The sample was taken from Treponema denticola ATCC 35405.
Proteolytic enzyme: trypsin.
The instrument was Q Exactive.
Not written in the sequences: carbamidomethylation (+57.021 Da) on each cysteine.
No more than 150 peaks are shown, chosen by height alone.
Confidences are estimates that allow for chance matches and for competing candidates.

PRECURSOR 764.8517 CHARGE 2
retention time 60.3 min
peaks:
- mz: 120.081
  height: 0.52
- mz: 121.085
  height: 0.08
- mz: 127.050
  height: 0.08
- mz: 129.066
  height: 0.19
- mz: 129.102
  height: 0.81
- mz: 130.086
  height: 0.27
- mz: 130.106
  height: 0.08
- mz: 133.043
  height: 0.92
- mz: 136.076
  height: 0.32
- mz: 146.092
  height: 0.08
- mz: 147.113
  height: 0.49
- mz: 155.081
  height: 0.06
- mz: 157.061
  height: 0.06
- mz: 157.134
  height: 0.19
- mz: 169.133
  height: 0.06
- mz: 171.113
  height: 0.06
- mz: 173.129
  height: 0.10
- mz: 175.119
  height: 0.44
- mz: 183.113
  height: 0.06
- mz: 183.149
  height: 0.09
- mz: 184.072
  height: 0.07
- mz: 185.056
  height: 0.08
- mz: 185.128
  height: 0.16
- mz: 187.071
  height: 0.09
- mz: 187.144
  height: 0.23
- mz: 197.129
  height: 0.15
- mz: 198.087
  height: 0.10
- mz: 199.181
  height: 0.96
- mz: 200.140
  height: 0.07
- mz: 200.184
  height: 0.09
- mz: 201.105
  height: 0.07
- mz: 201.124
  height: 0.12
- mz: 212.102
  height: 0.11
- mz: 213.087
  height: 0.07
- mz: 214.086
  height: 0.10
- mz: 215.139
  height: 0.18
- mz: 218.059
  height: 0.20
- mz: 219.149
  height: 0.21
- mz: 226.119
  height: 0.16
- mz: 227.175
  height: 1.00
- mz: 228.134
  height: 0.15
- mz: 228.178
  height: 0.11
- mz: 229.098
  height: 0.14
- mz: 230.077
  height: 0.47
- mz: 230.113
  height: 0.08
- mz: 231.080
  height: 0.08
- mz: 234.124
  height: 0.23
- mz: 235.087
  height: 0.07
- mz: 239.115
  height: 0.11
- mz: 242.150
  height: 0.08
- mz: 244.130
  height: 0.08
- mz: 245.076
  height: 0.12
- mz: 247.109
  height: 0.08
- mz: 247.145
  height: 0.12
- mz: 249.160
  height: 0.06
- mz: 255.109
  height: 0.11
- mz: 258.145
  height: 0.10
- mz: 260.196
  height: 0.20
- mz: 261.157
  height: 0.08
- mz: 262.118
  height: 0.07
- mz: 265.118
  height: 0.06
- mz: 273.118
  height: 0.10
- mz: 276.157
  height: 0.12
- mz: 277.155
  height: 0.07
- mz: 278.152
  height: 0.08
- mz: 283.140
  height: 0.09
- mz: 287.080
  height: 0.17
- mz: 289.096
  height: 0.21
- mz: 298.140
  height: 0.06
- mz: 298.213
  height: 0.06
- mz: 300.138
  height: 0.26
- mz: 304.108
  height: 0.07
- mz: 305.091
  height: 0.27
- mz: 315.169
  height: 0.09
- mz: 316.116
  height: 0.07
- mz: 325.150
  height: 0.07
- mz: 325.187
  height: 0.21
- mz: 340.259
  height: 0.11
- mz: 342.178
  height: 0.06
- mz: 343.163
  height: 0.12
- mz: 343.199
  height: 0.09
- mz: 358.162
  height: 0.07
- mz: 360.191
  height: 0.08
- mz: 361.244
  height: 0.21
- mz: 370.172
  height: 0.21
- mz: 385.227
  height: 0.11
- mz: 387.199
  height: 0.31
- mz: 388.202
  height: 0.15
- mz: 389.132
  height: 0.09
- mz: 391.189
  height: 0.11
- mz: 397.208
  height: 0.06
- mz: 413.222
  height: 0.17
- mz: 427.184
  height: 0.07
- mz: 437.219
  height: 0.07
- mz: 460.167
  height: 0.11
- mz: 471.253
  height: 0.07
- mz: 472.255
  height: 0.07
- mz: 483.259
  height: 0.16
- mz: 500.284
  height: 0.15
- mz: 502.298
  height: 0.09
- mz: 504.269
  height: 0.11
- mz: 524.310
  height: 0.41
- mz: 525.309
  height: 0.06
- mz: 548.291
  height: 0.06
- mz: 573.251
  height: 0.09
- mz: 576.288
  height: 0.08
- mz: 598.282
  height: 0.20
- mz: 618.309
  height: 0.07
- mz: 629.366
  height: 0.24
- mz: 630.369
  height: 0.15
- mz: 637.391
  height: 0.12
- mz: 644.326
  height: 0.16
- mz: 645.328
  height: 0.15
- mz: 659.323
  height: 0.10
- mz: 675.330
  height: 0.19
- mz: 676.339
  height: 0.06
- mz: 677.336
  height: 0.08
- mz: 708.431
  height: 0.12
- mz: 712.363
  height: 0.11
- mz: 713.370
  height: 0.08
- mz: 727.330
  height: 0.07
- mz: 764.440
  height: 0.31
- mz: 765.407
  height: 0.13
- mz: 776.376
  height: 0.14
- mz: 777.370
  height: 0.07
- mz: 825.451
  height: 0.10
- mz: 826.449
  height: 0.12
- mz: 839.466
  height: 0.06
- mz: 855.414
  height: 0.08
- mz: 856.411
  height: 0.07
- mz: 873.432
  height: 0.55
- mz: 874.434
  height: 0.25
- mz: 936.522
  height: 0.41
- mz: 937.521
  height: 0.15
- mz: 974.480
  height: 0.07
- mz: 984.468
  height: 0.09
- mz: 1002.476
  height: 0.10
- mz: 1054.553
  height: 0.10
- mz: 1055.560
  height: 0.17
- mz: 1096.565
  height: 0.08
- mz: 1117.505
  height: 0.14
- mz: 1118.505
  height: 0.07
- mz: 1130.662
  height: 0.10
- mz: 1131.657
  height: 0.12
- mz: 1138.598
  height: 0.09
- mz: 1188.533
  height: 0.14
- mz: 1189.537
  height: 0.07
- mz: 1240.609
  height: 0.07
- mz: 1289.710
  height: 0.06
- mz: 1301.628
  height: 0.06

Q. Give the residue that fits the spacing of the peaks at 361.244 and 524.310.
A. It works out to 163.066, which fits tyrosine (Y) (residue mass 163.063).

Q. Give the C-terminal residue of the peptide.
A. Lysine (K)

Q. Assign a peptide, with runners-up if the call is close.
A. GACGSCPMAIYTLK
How sure: 99%
Other contenders: -

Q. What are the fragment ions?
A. 129.066 (b(2)) | 129.102 (y(1)-H2O) | 130.086 (y(1)-NH3) | 130.106 (y(1)-H2O M+1) | 133.043 (imm C(cam)) | 136.076 (imm Y) | 147.113 (y(1)) | 260.196 (y(2)) | 289.096 (b(3)) | 361.244 (y(3)) | 524.310 (y(4)) | 525.309 (y(4) M+1) | 637.391 (y(5)) | 708.431 (y(6)) | 727.330 (y(13)-H2O 2+) | 839.466 (y(7)) | 936.522 (y(8)) | 937.521 (y(8) M+1) | 1240.609 (y(11))

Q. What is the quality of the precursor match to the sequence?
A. Computed m/z 764.8515, giving +0.3 ppm error.

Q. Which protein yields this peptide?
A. NifU domain protein (TDE_0464, Q73QH9), residues 42 to 55.

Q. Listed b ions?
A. b2 and b3.

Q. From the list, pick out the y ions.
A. y1, y2, y3, y4, y5, y6, y7, y8 and y11.